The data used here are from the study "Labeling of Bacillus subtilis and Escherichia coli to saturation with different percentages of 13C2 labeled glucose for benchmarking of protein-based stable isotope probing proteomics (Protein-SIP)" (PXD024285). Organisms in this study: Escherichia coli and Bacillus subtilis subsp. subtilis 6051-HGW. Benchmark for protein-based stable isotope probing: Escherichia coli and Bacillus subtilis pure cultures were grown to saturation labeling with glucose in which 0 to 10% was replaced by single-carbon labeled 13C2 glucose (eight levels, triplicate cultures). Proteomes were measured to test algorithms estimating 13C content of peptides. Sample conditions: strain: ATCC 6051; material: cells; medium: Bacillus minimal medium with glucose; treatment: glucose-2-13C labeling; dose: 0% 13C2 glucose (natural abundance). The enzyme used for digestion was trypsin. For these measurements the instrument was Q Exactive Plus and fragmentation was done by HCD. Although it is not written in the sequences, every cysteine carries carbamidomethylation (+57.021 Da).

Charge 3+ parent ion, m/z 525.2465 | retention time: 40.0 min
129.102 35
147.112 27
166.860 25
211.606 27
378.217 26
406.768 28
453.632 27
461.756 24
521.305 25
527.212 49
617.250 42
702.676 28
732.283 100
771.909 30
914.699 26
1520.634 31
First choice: RETDDDSPHFQVK (0.90)
Formula: C66H100N20O25 | Protein match: Uncharacterized protein YukJ (yukJ, C0SPB1) | Position in protein: 18-30 | Organism: Bacillus subtilis | Neutral mass: 1572.718 Da
Peak labels:
| m/z | ion |
|---|---|
| 129.102 | y1-H2O |
| 147.112 | y1 |
| 378.217 | y6 2+ |
| 521.305 | y4 |
| 527.212 | b9 2+ |
| 617.250 | b5 |
| 732.283 | b6 |